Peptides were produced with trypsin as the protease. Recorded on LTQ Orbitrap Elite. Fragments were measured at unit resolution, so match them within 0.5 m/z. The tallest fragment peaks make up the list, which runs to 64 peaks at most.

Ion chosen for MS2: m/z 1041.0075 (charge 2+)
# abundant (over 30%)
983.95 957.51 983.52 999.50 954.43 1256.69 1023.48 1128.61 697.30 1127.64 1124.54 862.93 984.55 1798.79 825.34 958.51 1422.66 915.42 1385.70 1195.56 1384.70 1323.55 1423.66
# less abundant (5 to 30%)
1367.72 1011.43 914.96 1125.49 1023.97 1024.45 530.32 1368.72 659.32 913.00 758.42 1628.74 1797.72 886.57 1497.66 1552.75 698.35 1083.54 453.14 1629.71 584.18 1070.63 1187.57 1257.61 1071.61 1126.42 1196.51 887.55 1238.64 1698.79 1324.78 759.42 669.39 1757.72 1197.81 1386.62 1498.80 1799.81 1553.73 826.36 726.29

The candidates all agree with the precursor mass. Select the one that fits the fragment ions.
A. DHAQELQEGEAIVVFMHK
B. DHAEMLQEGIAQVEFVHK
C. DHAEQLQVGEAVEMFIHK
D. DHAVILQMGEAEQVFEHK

Answer: B

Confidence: 0.99
Peak identities: 530.32 is y4, 659.32 is y5 +E, 758.42 is y6 +V, 886.57 is y7 +Q, 957.51 is y8 +A, 1070.63 is y9 +I, 1127.64 is y10 +G, 1256.69 is y11 +E, 1384.70 is y12 +Q, 1497.66 is y13 +L, 1628.74 is y14 +M, 915.42 is y16^2+ +AE, 983.95 is y17^2+ +H, 453.14 is b4, 584.18 is b5 +M, 697.30 is b6 +L, 825.34 is b7 +Q, 954.43 is b8 +E, 1011.43 is b9 +G, 1124.54 is b10 +I, 1195.56 is b11 +A, 1323.55 is b12 +Q, 1422.66 is b13 +V, 1698.79 is b15 +EF, 1797.72 is b16 +V, 1238.64 is y11-H2O, 1367.72 is y12-NH3, 669.39 is a6, 698.35 is b6 isotope, 759.42 is y6 isotope, 826.36 is b7 isotope, 887.55 is y7 isotope, 958.51 is y8 isotope, 1125.49 is b10 isotope, 1196.51 is b11 isotope, 1257.61 is y11 isotope, 1368.72 is y12-NH3 isotope, 1423.66 is b13 isotope, 1498.80 is y13 isotope, 1629.71 is y14 isotope